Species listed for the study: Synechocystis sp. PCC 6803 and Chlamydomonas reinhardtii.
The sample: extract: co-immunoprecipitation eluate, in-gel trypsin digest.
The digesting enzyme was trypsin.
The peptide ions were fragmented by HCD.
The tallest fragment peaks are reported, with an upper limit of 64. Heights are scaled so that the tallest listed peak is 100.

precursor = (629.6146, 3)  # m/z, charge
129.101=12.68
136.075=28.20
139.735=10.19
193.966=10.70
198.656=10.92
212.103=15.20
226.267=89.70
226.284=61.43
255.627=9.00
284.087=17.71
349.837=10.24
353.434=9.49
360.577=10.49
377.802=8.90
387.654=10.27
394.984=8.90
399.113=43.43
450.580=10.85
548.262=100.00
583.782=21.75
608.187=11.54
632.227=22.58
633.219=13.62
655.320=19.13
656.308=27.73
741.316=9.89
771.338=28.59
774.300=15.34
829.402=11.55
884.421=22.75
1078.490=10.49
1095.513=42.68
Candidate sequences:
1. QGDDYAAAPNIDHSQER (confidence 90%)
PTMs: none
Elemental formula: C77H115N25O31
Mass error: +1.5 ppm
Share of listed intensity explained: 56%
Backbone bonds with an ion: 5 of 16
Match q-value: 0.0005
Organism: Chlamydomonas reinhardtii
Measured neutral mass: 1885.822 Da
Matched peaks: {"136.075": "imm Y", "212.103": "internal PN", "284.087": "b3-NH3", "399.113": "b4-NH3", "548.262": "y9^2", "583.782": "y10^2", "632.227": "b6-H2O", "633.219": "b6-NH3", "656.308": "y5", "771.338": "y6", "774.300": "b8-H2O", "884.421": "y7", "1078.490": "y9-NH3", "1095.513": "y9"}